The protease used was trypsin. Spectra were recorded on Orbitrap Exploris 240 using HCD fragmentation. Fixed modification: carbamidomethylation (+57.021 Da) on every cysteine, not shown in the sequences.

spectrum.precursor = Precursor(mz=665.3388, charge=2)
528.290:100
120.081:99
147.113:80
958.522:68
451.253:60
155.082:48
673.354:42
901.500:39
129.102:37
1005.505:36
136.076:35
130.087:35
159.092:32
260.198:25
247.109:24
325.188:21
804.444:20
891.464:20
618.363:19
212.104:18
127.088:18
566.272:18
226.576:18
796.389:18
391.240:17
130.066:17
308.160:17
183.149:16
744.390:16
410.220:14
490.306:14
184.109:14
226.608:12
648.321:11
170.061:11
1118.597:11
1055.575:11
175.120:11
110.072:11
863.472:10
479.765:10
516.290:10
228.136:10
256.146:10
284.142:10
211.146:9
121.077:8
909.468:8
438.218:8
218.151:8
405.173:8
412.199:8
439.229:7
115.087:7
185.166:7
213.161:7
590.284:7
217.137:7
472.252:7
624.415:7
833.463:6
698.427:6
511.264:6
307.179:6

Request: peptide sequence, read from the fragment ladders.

The precursor ion (m/z 665.3388, charge 2+) has a neutral mass of 1328.663 Da.

y series, read from the C-terminus, starting from water plus a proton (19.018):
y1 147.113: +128.095 = K
y2 260.198: +113.085 = L/I
y3 391.240: +131.042 = M
y4 490.306: +99.066 = V
y5 618.363: +128.057 = Q
y6 804.444: +186.081 = W
y7 901.500: +97.056 = P
y8 958.522: +57.022 = G
y9 1055.575: +97.053 = P
Spacing between the final y ion and MH+: 274.10 = a gap of unknown composition

Partial sequence: <274.10>PGPWQVMLK. Any L could be I.

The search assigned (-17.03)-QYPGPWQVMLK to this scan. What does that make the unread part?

The gap of 274.10 is (-17.03)-QY, calculated 274.095.
Total: 1328.659 Da calculated, 1328.663 Da from the precursor.

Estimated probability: 99%
Peak annotations: 127.088 internal-PG-28, 129.102 y(1)-18, 130.087 y(1)-17, 136.076 immonium Y, 147.113 y(1), 155.082 internal-PG, 159.092 immonium W, 228.136 internal-QV, 247.109 a(2), 256.146 internal-PW-28, 260.198 y(2), 284.142 internal-PW, 391.240 y(3), 412.199 internal-PWQ, 438.218 internal-PGPW, 451.253 y(7)^2, 479.765 y(8)^2, 490.306 y(4), 528.290 y(9)^2, 566.272 internal-PGPWQ, 618.363 y(5), 804.444 y(6), 901.500 y(7), 958.522 y(8), 1055.575 y(9)